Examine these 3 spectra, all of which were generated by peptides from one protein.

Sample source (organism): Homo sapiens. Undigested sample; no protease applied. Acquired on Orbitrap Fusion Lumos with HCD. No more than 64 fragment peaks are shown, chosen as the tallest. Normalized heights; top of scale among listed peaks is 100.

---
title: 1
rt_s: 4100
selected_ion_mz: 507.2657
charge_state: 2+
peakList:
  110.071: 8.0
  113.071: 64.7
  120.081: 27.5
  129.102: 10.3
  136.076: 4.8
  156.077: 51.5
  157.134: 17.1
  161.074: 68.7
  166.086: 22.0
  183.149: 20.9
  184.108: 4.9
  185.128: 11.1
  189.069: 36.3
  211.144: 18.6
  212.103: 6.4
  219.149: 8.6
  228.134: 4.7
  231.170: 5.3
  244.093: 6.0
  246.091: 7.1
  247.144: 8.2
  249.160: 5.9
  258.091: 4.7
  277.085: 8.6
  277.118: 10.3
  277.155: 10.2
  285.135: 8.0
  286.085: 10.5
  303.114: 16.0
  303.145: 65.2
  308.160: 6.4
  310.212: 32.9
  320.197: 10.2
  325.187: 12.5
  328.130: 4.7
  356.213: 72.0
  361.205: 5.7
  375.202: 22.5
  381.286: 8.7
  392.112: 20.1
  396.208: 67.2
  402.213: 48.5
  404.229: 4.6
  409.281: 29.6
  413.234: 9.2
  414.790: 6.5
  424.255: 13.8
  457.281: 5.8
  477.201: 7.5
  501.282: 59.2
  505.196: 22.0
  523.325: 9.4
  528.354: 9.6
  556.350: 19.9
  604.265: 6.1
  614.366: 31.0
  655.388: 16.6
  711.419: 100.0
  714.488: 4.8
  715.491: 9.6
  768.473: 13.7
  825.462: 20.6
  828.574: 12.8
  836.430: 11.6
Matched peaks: y1 = 156.077; y2 = 303.145; y3 = 402.213; y4 = 501.282; y5 = 614.366; y6 = 711.419; y6++ = 356.213; y7 = 825.462; y7++ = 413.234; b2 = 189.069; b3 = 303.114; y2-H2O = 285.135; b3-NH3 = 286.085; a2 = 161.074; int(PI-CO) = 183.149; int(NP-CO) = 184.108; int(PI) = 211.144; int(NP) = 212.103; int(VF-CO) = 219.149; int(MN) = 246.091; int(VF) = 247.144; int(PIV) = 310.212; int(NPI) = 325.187; int(PIVV) = 409.281; int(NPIV) = 424.255; int(PIVVF) = 556.350; Imm-H = 110.071; Imm-F = 120.081
First choice: GMNPIVVFH, 99%

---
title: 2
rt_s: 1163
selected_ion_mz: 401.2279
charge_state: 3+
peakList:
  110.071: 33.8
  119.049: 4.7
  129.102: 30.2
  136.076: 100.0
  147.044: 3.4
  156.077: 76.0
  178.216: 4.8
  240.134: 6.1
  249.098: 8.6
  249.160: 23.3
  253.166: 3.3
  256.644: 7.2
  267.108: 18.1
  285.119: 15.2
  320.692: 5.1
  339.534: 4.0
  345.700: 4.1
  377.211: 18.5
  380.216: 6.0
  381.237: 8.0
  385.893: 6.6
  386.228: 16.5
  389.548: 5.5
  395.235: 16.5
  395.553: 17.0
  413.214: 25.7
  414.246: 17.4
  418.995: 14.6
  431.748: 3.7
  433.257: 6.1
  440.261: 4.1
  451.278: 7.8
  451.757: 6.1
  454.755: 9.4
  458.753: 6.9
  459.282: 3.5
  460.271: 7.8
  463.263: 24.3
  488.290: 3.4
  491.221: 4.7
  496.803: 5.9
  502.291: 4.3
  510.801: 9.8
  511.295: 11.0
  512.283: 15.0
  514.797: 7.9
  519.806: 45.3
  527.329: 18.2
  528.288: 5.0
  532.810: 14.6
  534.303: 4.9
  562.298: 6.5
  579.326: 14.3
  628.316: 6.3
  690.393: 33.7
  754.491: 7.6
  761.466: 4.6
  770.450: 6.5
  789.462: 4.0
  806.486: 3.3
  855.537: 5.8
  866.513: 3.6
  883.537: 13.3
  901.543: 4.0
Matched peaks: y1 = 156.077; y2 = 285.119; y3 = 413.214; y4 = 512.283; y4++ = 256.644; y5++ = 320.692; y7++ = 463.263; y8++ = 519.806; b3 = 433.257; b4 = 562.298; b5 = 690.393; b5++ = 345.700; b6 = 789.462; b6++ = 395.235; b7++ = 459.282; y2-H2O = 267.108; y7-NH3++ = 454.755; y8-H2O++ = 510.801; y8-NH3++ = 511.295; b6-H2O++ = 386.228; b8-H2O++ = 514.797; a2 = 249.160; a4 = 534.303; a6 = 761.466; parent-NH3+++ = 395.553; int(REK) = 414.246; int(IREK) = 527.329; Imm-H = 110.071; Imm-Y = 136.076
First choice: YIREKVKEH, 99%

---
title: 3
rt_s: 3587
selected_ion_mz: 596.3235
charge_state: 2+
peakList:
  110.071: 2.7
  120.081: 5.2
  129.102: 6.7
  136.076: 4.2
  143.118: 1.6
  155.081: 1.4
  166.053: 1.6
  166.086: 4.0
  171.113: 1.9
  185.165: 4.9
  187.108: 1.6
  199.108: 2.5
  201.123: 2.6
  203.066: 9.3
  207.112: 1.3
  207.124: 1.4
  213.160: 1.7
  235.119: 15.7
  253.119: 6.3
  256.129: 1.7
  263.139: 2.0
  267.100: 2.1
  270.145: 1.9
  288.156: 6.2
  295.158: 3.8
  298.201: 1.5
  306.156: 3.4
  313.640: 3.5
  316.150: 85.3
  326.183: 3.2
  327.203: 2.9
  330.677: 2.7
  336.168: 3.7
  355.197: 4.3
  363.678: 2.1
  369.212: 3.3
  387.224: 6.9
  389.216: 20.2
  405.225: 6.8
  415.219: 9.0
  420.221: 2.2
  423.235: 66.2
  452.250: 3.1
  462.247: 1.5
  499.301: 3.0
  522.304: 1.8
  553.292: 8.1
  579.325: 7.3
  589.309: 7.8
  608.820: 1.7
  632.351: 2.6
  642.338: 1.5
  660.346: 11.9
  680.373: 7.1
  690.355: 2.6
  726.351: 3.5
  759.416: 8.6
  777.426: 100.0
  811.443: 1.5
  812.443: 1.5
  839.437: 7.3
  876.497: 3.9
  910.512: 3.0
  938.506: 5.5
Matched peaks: y3 = 326.183; y4 = 423.235; y5 = 522.304; y6 = 579.325; y7 = 680.373; y8 = 777.426; y8++ = 389.216; y9 = 876.497; b2 = 203.066; b3 = 316.150; b4 = 415.219; y2-H2O = 171.113; y4-H2O = 405.225; y8-H2O = 759.416; a3 = 288.156; a4 = 387.224; int(LV-CO) = 185.165; int(PT) = 199.108; int(PH-CO) = 207.124; int(LV) = 213.160; int(PH) = 235.119; int(PTG) = 256.129; int(PHA) = 306.156; int(VPTG) = 355.197; int(PTGVP) = 452.250; int(PTGVPH) = 589.309; Imm-H = 110.071
First choice: SDLVPTGVPHAV, 99%

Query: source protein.
Cytochrome P450 2C8 (CYP2C8, P10632).

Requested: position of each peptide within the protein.
GMNPIVVFH (70-78), YIREKVKEH (243-251), SDLVPTGVPHAV (359-370).

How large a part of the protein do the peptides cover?
6% of the sequence (30 out of 490 residues).